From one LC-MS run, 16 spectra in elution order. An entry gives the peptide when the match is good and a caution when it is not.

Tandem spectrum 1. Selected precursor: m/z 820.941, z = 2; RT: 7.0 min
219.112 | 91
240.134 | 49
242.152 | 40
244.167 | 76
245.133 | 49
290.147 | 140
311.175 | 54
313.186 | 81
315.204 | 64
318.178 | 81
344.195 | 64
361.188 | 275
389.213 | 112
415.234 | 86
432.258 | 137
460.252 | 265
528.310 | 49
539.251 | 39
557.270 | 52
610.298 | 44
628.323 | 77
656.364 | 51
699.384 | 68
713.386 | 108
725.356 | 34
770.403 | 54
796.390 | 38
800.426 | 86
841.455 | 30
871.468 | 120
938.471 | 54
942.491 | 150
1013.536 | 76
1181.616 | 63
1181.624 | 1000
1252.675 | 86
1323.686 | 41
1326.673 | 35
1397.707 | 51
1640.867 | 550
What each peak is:
ion	m/z
y2	244.167
y3	315.204
y6	528.310
y8	656.364
y9	713.386
y10	800.426
y11	871.468
y12	942.491
y13	1013.536
y15	1181.624
y16	1252.675
y17	1323.686
b2	219.112
b3	318.178
b4	389.213
b5	460.252
b8	699.384
b10	841.455
b17	1326.673
b18	1397.707
a5	432.258
parent	1640.867
internal AAP	240.134
internal AVAA	313.186
Putative peptide: FAVAAPAAAASGGAAAAAPK (confidence 99%)

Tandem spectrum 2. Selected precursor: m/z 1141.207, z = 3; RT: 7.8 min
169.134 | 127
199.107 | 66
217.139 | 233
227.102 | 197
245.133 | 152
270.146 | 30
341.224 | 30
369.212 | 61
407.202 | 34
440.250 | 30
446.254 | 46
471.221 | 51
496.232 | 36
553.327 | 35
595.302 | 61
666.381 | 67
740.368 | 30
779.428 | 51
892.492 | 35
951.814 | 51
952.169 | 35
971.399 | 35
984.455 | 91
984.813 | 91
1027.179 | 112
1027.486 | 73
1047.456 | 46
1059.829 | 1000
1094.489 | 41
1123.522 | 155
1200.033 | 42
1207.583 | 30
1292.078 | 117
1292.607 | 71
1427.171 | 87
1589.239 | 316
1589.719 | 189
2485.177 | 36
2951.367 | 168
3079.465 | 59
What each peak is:
ion	m/z
y4	446.254
y20²⁺	1200.033
y22²⁺	1292.078
y26	2951.367
y28²⁺	1589.239
y28³⁺	1059.829
b2	245.133
b4	471.221
b7	740.368
y19-H3PO4²⁺	1094.489
y21-H3PO4²⁺	1207.583
y22-H3PO4	2485.177
y28-H3PO4	3079.465
a2	217.139
internal PTA	270.146
internal PTAV	369.212
internal PTAVA	440.250
Putative peptide: LMPEPTAVALLYAQQQQQLMHDNMGS[Phospho]GIEK (confidence 90%)

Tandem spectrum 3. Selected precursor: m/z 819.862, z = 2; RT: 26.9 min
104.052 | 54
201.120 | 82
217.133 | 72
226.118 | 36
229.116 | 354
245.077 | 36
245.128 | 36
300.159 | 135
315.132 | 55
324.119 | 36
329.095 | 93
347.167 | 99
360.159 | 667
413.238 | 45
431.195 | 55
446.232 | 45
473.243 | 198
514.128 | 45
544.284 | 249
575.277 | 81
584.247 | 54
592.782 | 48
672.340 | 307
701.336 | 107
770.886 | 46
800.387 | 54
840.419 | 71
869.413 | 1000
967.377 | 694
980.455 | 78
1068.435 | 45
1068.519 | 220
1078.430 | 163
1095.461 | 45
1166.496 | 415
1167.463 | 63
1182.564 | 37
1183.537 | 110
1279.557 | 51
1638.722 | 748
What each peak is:
ion	m/z
y3	347.167
y4	446.232
y5	575.277
y9	967.377
y10	1095.461
y11	1166.496
y12	1279.557
b2	229.116
b3	360.159
b4	473.243
b5	544.284
b6	672.340
b8	840.419
y9-H3PO4	869.413
y10-NH3	1078.430
y11-H3PO4	1068.519
a2	201.120
parent-H3PO4²⁺	770.886
parent	1638.722
internal QP	226.118
immonium M	104.052
Putative peptide: DLMIAQPAGS[Phospho]EVGDR (confidence 99%)

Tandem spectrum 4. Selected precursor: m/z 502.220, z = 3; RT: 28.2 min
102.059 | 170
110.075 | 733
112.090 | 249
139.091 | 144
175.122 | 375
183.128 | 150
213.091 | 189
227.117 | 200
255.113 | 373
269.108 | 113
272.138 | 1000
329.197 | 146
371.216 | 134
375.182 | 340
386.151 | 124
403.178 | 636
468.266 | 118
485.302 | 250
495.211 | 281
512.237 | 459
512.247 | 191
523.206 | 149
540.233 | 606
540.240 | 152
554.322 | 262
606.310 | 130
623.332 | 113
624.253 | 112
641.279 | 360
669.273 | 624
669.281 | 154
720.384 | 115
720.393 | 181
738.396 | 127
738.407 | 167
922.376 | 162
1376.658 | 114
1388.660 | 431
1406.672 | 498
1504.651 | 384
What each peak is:
ion	m/z
y1	175.122
y4	485.302
b2	272.138
b3	403.178
b4	540.233
b5	669.281
y3-NH3	371.216
y4-NH3	468.266
y5-H3PO4	554.322
y7-H3PO4	738.396
b2-NH3	255.113
b3-NH3	386.151
b4-NH3	523.206
b8-H3PO4	922.376
a3	375.182
a4	512.247
parent	1504.651
internal MH	269.108
immonium H	110.075
Putative peptide: RDMHEPSS[Phospho]PGRR (confidence 80%) / RDMHEPS[Phospho]SPGRR (confidence 20%)
The peaks do not settle the modification site.

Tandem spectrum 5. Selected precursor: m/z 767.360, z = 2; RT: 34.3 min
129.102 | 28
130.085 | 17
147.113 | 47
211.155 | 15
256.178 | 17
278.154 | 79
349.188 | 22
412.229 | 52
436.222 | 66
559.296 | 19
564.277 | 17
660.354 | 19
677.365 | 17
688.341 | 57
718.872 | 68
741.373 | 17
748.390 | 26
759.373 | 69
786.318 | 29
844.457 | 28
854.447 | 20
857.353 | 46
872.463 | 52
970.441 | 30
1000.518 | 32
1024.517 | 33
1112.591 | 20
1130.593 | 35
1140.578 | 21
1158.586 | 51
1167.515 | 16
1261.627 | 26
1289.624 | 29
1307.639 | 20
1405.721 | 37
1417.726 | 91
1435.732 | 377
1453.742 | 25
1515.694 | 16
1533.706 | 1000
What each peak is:
ion	m/z
y1	147.113
y2	278.154
y3	349.188
y4	436.222
y5	564.277
y6	677.365
y7	748.390
y9	1024.517
b2	256.178
b6	786.318
b7	857.353
b8	970.441
y1-H2O	129.102
y1-NH3	130.085
b4-H3PO4	412.229
b5-H3PO4	559.296
b6-H3PO4	688.341
b7-H3PO4	759.373
b8-H3PO4	872.463
b9-H3PO4	1000.518
b10-H2O	1167.515
b11-H3PO4	1158.586
b12-H3PO4	1289.624
parent	1533.706
Putative peptide: RVSS[Phospho]FEALQSAMK (confidence 60%) / RVS[Phospho]SFEALQSAMK (confidence 35%)
The peaks do not settle the modification site.

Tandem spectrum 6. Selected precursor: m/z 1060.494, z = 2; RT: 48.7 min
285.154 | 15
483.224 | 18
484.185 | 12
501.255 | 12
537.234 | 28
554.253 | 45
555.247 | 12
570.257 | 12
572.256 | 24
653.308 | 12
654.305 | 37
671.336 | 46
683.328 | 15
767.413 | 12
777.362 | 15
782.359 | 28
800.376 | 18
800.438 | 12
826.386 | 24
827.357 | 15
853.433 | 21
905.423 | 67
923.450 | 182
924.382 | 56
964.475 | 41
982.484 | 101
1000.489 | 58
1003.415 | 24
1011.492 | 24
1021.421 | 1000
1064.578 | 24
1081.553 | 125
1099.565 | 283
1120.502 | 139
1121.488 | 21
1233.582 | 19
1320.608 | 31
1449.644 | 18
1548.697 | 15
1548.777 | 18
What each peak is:
ion	m/z
y8	924.382
y9	1021.421
y10	1120.502
y11	1233.582
y12	1320.608
y13	1449.644
y14	1548.697
b7	671.336
b8	800.376
b10	1000.489
b11	1099.565
b16	1548.777
y8-H3PO4	826.386
y9-H3PO4	923.450
y9-H2O	1003.415
b5-H2O	483.224
b6-H2O	554.253
b6-NH3	555.247
b7-NH3	654.305
b8-H2O	782.359
b10-H2O	982.484
b11-H2O	1081.553
parent-H3PO4²⁺	1011.492
internal NGL	285.154
Putative peptide: SENGLAVESIVPPPASS[Phospho]EEK (confidence 55%) / SENGLAVESIVPPPAS[Phospho]SEEK (confidence 35%)
The peaks do not settle the modification site.

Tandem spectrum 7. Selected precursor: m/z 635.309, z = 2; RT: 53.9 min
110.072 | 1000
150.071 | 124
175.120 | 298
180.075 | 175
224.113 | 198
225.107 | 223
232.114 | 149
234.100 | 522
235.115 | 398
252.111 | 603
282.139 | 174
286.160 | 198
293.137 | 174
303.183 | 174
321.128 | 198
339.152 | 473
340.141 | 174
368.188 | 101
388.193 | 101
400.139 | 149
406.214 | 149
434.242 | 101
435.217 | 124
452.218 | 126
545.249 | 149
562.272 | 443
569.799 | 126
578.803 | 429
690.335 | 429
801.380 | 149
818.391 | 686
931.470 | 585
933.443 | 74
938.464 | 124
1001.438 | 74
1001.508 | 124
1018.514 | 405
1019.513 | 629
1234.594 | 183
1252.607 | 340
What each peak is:
ion	m/z
y1	175.120
y2	303.183
y4	562.272
y5	690.335
y6	818.391
y7	931.470
y8	1018.514
b3	252.111
b5	452.218
y4-NH3	545.249
y6-NH3	801.380
b3-H2O	234.100
b4-H2O	321.128
a3	224.113
immonium H	110.072
Putative peptide: GGHSLQQC[Carbamidomethyl]VQR (confidence 99%)

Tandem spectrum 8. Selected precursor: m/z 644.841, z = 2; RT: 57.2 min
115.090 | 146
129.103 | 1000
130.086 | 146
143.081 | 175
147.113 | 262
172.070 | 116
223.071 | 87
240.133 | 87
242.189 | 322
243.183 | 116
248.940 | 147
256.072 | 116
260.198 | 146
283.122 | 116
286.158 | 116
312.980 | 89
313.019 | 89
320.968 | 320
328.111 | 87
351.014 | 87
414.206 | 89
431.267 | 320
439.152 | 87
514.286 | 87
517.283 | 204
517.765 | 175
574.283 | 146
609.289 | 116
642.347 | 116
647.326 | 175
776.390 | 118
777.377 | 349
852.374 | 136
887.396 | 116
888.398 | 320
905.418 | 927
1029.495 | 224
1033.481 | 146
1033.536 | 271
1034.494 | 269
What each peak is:
ion	m/z
y1	147.113
y2	260.198
y4	431.267
y6	647.326
y7	776.390
y8	905.418
y9	1033.536
b2	143.081
b6	642.347
b10	1029.495
y1-H2O	129.103
y1-NH3	130.086
y2-H2O	242.189
y8-H2O	887.396
y8-NH3	888.398
Putative peptide: AAIKEESEGNLK (confidence 99%)

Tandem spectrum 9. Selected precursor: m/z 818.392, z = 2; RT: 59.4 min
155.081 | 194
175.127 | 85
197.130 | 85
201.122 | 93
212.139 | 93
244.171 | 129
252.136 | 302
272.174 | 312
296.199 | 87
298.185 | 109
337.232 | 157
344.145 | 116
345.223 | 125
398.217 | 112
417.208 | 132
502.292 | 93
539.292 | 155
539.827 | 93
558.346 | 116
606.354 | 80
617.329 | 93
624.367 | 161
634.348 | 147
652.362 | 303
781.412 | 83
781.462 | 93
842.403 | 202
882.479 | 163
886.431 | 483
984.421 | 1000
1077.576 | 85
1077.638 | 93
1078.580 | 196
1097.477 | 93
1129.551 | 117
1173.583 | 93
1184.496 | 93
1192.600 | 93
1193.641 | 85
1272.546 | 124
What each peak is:
ion	m/z
y2	272.174
y8	984.421
b2	155.081
b3	252.136
b6	539.292
b7	652.362
y8-H3PO4	886.431
y11-H3PO4	1173.583
b7-H2O	634.348
internal IS	201.122
Putative peptide: GPPISSIPAFETS[Phospho]PR (confidence 85%) / GPPISSIPAFET[Phospho]SPR (confidence 5%)
The peaks do not settle the modification site.

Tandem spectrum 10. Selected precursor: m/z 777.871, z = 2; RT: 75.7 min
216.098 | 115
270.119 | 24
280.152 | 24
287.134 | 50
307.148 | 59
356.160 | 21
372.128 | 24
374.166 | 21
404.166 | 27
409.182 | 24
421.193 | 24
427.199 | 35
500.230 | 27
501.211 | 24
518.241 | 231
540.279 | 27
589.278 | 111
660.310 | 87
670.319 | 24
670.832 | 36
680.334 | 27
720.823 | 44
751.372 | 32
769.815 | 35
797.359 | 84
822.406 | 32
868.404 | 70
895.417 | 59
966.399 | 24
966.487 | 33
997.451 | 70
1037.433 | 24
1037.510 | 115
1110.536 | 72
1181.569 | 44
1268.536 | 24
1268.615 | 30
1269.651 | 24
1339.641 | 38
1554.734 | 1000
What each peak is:
ion	m/z
y2	307.148
y3	421.193
y4	518.241
y5	589.278
y6	660.310
y7	797.359
y8	868.404
y9	997.451
y10	1110.536
y11	1181.569
y12	1268.615
y13	1339.641
y13²⁺	670.319
b2	216.098
b3	287.134
b4	374.166
b9	895.417
b11	1037.510
y3-NH3	404.166
y4-H2O	500.230
y4-NH3	501.211
b4-H2O	356.160
b5-H2O	427.199
b6-H2O	540.279
parent	1554.734
internal EAHA	409.182
Putative peptide: SQASALEAHAAPNC[Carbamidomethyl]K (confidence 99%)

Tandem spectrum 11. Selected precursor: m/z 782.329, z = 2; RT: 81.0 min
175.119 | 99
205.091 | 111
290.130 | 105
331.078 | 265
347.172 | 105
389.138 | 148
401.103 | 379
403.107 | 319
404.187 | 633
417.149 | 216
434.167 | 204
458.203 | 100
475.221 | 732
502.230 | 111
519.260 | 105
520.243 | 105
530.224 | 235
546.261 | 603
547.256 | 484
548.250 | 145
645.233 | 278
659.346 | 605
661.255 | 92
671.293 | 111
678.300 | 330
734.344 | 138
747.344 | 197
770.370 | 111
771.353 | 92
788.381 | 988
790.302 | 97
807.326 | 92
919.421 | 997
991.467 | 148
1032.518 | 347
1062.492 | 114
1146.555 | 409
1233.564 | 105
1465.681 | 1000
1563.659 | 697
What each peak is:
ion	m/z
y1	175.119
y3	347.172
y4	404.187
y5	475.221
y6	546.261
y7	659.346
y8	788.381
y9	919.421
y10	1032.518
y11	1146.555
b5	645.233
y5-NH3	458.203
y8-H2O	770.370
y8-NH3	771.353
b4-H3PO4	434.167
b5-H3PO4	547.256
b6-H3PO4	678.300
b7-H3PO4	807.326
b9-H3PO4	991.467
b10-H3PO4	1062.492
Putative peptide: S[Phospho]YSNLMELAAGGDR (confidence 85%) / SYS[Phospho]NLMELAAGGDR (confidence 15%)
The peaks do not settle the modification site.

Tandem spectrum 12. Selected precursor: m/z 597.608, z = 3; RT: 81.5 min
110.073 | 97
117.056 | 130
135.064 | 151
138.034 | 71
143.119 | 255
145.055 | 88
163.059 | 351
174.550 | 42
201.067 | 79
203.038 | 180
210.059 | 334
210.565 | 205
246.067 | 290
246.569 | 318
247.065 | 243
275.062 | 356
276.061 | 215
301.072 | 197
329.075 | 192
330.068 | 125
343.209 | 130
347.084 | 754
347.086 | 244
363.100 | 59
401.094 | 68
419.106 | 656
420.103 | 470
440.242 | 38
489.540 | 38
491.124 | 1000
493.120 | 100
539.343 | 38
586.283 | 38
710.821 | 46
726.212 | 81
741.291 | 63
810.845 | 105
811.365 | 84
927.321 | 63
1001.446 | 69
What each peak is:
ion	m/z
y3	343.209
y7	741.291
y14²⁺	710.821
y16²⁺	810.845
y11-H3PO4	1001.446
a2	143.119
immonium H	110.073
Putative peptide: AVEAALHTAGEGSSS[Phospho]PAR (confidence 50%) / AVEAALHTAGEGS[Phospho]SSPAR (confidence 20%) / AVEAALHTAGEGSS[Phospho]SPAR (confidence 15%) / AVEAALHT[Phospho]AGEGSSSPAR (confidence 5%)
The peaks do not settle the modification site.

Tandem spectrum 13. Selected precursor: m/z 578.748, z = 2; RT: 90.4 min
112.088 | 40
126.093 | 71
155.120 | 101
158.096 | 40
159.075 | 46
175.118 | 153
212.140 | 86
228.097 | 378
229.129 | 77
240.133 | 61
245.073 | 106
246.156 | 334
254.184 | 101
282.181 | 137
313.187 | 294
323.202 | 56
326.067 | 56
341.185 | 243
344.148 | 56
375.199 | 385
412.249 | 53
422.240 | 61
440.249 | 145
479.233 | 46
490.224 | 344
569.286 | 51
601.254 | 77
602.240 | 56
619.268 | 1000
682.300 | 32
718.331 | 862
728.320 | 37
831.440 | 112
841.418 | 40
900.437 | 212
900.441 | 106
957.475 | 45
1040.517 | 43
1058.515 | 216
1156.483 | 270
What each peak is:
ion	m/z
y1	175.118
y2	246.156
y3	375.199
y4	490.224
y5	619.268
y6	718.331
b2	159.075
y2-NH3	229.129
y5-H2O	601.254
y5-NH3	602.240
y8-H3PO4	900.441
y9-H3PO4²⁺	479.233
b3-H3PO4	228.097
b4-H3PO4	341.185
b5-H3PO4	440.249
b6-H3PO4	569.286
parent	1156.483
immonium R-NH3	112.088
Putative peptide: TGS[Phospho]LVEDEAR (confidence 99%)

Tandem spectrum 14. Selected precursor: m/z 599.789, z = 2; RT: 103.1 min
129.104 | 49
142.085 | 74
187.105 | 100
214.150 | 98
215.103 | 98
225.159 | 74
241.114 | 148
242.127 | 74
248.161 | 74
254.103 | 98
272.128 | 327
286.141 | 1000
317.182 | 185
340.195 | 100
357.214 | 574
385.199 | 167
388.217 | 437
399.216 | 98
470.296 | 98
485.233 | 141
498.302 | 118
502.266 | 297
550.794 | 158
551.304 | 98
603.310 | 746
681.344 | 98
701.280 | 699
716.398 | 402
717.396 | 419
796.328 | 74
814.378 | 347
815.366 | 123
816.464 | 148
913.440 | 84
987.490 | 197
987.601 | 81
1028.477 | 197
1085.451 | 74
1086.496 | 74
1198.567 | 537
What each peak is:
ion	m/z
y2	248.161
y6	701.280
y7	814.378
y8	913.440
y9	1028.477
b3	286.141
b5	498.302
y1-H2O	129.104
y3-H3PO4	317.182
y4-H3PO4	388.217
y5-H3PO4	502.266
y6-H3PO4	603.310
y7-H3PO4	716.398
a5	470.296
parent-H3PO4²⁺	550.794
parent	1198.567
internal DV	215.103
Putative peptide: LGDVLTNAS[Phospho]TK (confidence 90%) / LGDVLTNAST[Phospho]K (confidence 10%)
The peaks do not settle the modification site.

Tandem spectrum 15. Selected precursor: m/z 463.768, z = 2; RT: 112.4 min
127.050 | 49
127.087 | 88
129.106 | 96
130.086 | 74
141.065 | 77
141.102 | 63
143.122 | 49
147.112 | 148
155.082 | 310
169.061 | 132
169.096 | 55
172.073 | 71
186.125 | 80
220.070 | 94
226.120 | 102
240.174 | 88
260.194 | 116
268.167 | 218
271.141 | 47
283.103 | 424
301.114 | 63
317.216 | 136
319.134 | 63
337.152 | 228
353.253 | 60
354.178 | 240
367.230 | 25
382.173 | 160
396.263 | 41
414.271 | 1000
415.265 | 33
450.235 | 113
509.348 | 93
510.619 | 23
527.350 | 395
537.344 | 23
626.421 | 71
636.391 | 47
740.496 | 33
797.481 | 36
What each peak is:
ion	m/z
y1	147.112
y2	260.194
y3	317.216
y4	414.271
y5	527.350
y6	626.421
y8	797.481
b3	301.114
y1-NH3	130.086
b2-H2O	169.061
b3-H2O	283.103
b4-H2O	382.173
internal PG-CO	127.087
internal PG	155.082
internal VLPG	367.230
Putative peptide: EGNVLPGIK (confidence 99%)

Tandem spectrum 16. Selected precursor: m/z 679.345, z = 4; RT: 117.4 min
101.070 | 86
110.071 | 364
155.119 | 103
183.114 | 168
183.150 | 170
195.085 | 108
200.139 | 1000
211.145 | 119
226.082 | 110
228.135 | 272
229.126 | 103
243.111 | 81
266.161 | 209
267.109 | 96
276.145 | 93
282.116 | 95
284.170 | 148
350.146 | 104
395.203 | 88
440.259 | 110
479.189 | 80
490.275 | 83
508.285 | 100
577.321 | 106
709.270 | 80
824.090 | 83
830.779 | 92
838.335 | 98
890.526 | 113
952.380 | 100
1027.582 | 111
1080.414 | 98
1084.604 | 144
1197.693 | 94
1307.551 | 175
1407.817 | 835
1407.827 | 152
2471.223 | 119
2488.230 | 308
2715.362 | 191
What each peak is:
ion	m/z
y2	284.170
y4	440.259
y5	577.321
y8	890.526
y9	1027.582
y10	1084.604
y11	1197.693
y13	1407.827
b2	228.135
b11	1307.551
y2-H2O	266.161
a2	200.139
internal LP-CO	183.150
internal LP	211.145
internal NQ	243.111
internal HE	267.109
internal PDH	350.146
internal IGHS	395.203
internal PDHE	479.189
immonium Q	101.070
immonium H	110.071
Putative peptide: NLPDHETEENQPIIGHSIIHGVHK (confidence 90%)

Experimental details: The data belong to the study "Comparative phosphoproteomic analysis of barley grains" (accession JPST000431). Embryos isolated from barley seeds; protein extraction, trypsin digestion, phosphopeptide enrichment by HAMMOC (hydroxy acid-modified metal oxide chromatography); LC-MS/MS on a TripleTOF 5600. The sample: organism: Hordeum vulgare; material: seed embryo; extract: phosphopeptide enrichment (HAMMOC). The peptides come from proteins digested with trypsin. Measurements were performed with TripleTOF 5600 as the instrument.